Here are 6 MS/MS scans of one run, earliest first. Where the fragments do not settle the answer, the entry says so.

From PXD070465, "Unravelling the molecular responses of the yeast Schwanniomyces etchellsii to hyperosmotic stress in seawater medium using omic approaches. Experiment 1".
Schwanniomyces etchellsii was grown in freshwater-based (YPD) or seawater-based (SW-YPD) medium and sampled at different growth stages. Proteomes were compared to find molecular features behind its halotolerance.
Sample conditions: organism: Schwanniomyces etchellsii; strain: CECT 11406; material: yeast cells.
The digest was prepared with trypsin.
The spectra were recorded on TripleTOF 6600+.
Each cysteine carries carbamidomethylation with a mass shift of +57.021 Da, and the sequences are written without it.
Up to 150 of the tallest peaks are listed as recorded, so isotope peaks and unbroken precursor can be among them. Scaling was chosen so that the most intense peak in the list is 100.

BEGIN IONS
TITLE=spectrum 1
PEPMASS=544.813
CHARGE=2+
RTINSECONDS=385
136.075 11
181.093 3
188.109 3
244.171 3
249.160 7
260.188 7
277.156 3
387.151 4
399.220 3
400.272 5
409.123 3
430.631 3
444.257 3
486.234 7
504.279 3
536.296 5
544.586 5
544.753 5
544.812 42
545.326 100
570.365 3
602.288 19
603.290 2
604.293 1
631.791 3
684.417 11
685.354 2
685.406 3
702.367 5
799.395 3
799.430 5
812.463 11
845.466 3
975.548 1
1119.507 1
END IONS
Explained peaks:
m/z 136.08: imm(Y)
m/z 244.17: y2
m/z 249.16: a2
m/z 277.16: b2
m/z 400.27: y3
m/z 536.30: precursor-NH3^2
m/z 570.37: y5
m/z 684.42: y6
m/z 812.46: y7
m/z 845.47: b7
m/z 975.55: y8
Likeliest peptide: LYQNGIRPK, probability 99%
PTMs: none | Chemical formula: C49H81N15O13 | Theoretical neutral mass: 1087.6138 Da

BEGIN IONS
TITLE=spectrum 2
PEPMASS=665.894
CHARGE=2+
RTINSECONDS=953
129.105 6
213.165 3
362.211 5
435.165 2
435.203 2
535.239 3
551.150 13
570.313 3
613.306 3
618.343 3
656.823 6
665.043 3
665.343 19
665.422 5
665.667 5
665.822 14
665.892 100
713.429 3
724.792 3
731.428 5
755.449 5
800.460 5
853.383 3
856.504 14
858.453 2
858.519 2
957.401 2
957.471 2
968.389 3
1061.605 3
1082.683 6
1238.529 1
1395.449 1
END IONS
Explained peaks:
m/z 362.21: b3
m/z 755.45: y7
m/z 856.50: y8
m/z 858.52: b8
m/z 1082.68: y10
Likeliest peptide: TFLITGKPAQVR, probability 90%
PTMs: none | Chemical formula: C61H103N17O16 | Theoretical neutral mass: 1329.7769 Da

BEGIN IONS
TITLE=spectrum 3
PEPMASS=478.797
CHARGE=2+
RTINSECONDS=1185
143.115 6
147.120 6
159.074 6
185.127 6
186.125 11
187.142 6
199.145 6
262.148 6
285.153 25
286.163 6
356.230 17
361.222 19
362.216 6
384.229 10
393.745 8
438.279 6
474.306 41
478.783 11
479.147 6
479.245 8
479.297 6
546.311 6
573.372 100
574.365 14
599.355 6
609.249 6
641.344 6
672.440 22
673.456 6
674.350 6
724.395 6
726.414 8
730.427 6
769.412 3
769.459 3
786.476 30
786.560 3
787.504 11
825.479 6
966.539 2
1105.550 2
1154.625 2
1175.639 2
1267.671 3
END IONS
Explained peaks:
m/z 199.15: int VV
m/z 262.15: y2
m/z 285.15: b3
m/z 356.23: a4
m/z 361.22: y3
m/z 384.23: b4
m/z 393.75: y7^2
m/z 474.31: y4
m/z 573.37: y5
m/z 672.44: y6
m/z 769.46: y7-NH3
m/z 786.48: y7
Likeliest peptide: GLNVVLVSR, probability 99%
PTMs: none | Chemical formula: C42H77N13O12 | Theoretical neutral mass: 955.5815 Da

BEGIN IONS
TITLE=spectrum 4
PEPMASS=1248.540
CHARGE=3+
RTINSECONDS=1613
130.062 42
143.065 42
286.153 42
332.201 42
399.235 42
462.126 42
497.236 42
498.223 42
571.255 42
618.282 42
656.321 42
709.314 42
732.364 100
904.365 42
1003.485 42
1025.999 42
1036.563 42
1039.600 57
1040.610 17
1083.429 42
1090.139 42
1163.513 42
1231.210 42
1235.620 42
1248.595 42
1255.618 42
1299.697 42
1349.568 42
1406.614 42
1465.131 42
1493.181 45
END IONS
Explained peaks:
m/z 286.15: y2-NH3
m/z 462.13: int GECD
m/z 498.22: b5-H2O
m/z 618.28: b11-H2O^2
m/z 732.36: b13^2
m/z 1003.49: y8
m/z 1083.43: y18^2
m/z 1163.51: y9
m/z 1349.57: y11
m/z 1406.61: y12
Likeliest peptide: EGVTEMLLENHPLDCPVCDQGGECDLQEQSQR, probability 60%

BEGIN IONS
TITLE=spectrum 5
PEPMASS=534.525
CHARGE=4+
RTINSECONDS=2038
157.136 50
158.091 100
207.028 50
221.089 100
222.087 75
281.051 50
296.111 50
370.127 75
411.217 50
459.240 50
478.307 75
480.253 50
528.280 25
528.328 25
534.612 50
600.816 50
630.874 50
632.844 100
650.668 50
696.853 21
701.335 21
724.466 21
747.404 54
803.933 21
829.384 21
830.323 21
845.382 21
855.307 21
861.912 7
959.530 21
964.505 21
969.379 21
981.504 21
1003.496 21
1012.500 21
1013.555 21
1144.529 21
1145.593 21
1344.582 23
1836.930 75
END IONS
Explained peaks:
m/z 158.09: a2
m/z 478.31: y4
m/z 632.84: y11^2
m/z 650.67: y17^3
m/z 701.34: b13-H2O^2
m/z 747.40: y13^2
m/z 803.93: y14^2
m/z 829.38: b15^2
m/z 959.53: y8
m/z 1013.56: y9-NH3
m/z 1836.93: y16
Likeliest peptide: NALDDLTQSFADKTHALFK, probability 90%
PTMs: none | Chemical formula: C95H147N25O31 | Theoretical neutral mass: 2134.0695 Da

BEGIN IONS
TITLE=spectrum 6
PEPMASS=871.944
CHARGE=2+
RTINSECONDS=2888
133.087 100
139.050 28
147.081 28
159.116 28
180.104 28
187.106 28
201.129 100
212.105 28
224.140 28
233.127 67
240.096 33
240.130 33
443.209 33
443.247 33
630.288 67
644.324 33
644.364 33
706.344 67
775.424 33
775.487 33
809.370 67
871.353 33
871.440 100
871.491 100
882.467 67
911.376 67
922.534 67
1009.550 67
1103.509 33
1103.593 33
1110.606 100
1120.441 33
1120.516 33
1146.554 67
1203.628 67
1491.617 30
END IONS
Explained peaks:
m/z 159.12: a2
m/z 187.11: b2
m/z 644.36: y6-H2O
m/z 922.53: y8
m/z 1009.55: y9
m/z 1110.61: y10
Likeliest peptide: SVLSDMTSFIESVVTK, probability 90%
PTMs: none | Chemical formula: C76H127N17O27S | Theoretical neutral mass: 1741.8808 Da